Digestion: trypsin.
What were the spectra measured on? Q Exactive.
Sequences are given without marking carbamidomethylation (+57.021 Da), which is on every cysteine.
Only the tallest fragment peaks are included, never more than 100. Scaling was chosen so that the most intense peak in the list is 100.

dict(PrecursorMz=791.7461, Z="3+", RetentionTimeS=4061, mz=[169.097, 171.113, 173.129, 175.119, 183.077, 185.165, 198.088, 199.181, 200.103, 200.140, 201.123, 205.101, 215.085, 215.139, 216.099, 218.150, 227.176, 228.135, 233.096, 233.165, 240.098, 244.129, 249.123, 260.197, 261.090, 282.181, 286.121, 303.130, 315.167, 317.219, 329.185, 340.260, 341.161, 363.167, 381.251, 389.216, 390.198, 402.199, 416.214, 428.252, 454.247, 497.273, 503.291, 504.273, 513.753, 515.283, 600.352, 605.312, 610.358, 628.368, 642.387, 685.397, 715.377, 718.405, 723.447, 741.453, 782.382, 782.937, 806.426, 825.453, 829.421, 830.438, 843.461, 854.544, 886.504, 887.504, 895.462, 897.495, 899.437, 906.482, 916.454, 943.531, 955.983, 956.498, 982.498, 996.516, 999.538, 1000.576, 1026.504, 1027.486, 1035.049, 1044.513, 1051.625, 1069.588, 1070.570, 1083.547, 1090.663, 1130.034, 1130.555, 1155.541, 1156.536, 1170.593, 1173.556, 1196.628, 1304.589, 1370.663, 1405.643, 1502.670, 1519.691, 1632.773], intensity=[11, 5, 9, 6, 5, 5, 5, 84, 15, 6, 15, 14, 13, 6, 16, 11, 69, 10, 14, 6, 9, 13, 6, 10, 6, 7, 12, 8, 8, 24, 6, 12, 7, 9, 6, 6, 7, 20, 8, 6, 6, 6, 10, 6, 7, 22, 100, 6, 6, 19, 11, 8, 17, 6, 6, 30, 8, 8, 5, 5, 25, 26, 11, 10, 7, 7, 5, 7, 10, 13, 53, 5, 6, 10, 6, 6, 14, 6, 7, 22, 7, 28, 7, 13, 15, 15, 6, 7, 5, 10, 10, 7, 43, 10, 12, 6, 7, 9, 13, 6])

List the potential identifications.
LIISSQVINTMEQSNDPWGIK (confidence 99%)

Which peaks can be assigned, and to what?
y2 260.197, y3 317.219, y5 600.352, y6 715.377, y7 829.421, y8 916.454, y9 1044.513, y10 1173.556, y11 1304.589, y12 1405.643, y13 1519.691, y14 1632.773, b2 227.176, b3 340.260, b6 642.387, b7 741.453, b8 854.544, y9-H2O 1026.504, y9-NH3 1027.486, y9-H2O^2 513.753, y10-H2O 1155.541, y10-NH3 1156.536, y13-NH3 1502.670, b7-H2O 723.447, b10-H2O 1051.625, a2 199.181, int GI 171.113, int IS-CO 173.129, int SQ-H2O 198.088, int QV-CO 200.140, int IS 201.123, int TM-CO 205.101, int TM-H2O 215.085, int SQ 216.099, int QV 228.135, int TM 233.096, int ME 261.090, int SSQ 303.130, int SQV 315.167, int INT 329.185, int PWG 341.161, int SSQV 402.199, int ISSQ 416.214, int SQVI 428.252, int PWGI 454.247, y7+i 830.438

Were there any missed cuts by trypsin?
Missed sites: 0.

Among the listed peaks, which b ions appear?
b2, b3, b6, b7 and b8.

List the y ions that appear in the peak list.
y2, y3, y5, y6, y7, y8, y9, y10, y11, y12, y13 and y14.

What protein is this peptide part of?
PAS domain-containing protein (GPY51_04680, A0A6L9JKI5), residues 5 to 25 (not unique: other genes encoding it, 1).